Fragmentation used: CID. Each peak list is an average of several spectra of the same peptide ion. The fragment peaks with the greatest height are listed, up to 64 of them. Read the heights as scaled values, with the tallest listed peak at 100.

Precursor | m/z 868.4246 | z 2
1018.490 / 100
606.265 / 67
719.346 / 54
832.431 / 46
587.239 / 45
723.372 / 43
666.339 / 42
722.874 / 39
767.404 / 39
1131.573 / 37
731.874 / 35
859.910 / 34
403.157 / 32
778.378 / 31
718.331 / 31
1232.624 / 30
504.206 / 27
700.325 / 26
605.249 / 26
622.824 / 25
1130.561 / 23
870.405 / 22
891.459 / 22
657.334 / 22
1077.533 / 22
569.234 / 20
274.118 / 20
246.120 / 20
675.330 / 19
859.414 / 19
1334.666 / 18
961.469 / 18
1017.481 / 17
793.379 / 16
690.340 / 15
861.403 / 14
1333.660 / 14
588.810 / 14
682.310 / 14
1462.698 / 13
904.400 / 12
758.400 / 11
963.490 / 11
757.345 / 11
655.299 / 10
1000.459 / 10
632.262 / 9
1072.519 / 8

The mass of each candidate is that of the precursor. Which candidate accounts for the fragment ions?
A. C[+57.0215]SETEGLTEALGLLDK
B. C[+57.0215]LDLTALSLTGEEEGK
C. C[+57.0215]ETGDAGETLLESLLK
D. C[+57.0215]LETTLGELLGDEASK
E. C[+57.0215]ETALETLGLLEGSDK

(D)

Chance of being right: 99%
Ion assignments: 246.12 is a2, 274.12 is b2, 403.16 is b3, 504.21 is b4, 587.24 is b5-H2O, 605.25 is b5, 606.27 is y6, 690.34 is a6, 700.33 is b6-H2O, 718.33 is b6, 719.35 is y7, 757.35 is b7-H2O, 832.43 is y8, 859.41 is p-H2O^2, 859.91 is p-NH3^2, 904.40 is b8, 961.47 is y9, 1017.48 is b9, 1018.49 is y10, 1130.56 is b10, 1131.57 is y11, 1232.62 is y12, 1333.66 is y13, 1334.67 is y13 iso1, 1462.70 is y14